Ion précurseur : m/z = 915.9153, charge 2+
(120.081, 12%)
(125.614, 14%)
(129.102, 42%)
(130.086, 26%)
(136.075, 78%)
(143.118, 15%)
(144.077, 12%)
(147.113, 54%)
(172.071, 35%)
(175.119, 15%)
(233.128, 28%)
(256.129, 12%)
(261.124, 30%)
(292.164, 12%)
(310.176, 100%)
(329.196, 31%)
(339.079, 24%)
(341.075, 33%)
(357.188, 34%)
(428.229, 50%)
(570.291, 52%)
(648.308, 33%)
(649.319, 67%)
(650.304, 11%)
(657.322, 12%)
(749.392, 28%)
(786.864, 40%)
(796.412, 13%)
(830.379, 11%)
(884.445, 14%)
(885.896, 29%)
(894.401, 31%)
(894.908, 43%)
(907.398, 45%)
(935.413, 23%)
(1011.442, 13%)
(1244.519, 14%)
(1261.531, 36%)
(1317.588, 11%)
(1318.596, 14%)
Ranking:
  [+43.0058]-QSPASPERDYSPYYK - 90%
Monoisotopic mass: 1829.8220 Da | Precursor mass error: -3.3 ppm | Explained intensity: 60% | Bond coverage: 9 of 14 | Protein: Keratin, type I cytoskeletal 13 (KRT13, P13646) | Location: 143-157 | Species: Homo sapiens
Ion assignments:
(120.081, 12%) (?)
(125.614, 14%) (?)
(129.102, 42%) (y1-H2O)
(130.086, 26%) (y1-NH3)
(136.075, 78%) (Imm-Y)
(143.118, 15%) (?)
(144.077, 12%) (a1)
(147.113, 54%) (y1)
(172.071, 35%) (b1)
(175.119, 15%) (?)
(233.128, 28%) (internal PY-CO)
(256.129, 12%) (internal SPA)
(261.124, 30%) (internal PY)
(292.164, 12%) (y2-H2O)
(310.176, 100%) (y2)
(329.196, 31%) (?)
(339.079, 24%) (?)
(341.075, 33%) (?)
(357.188, 34%) (?)
(428.229, 50%) (?)
(570.291, 52%) (y4)
(648.308, 33%) (?)
(649.319, 67%) (?)
(650.304, 11%) (y10-H2O(2+))
(657.322, 12%) (y5)
(749.392, 28%) (?)
(786.864, 40%) (y13(2+))
(796.412, 13%) (?)
(830.379, 11%) (y14(2+))
(884.445, 14%) (?)
(885.896, 29%) (?)
(894.401, 31%) (?)
(894.908, 43%) (?)
(907.398, 45%) (p-NH3(2+))
(935.413, 23%) (y7)
(1011.442, 13%) (b9)
(1244.519, 14%) (b11-NH3)
(1261.531, 36%) (b11)
(1317.588, 11%) (y10)
(1318.596, 14%) (y10 M+1)

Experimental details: The study covers Mycobacterium tuberculosis and Homo sapiens. Sample details: extract: FASP tryptic digest. Protein cleavage by trypsin. MS instrument: Q Exactive | fragmentation: HCD.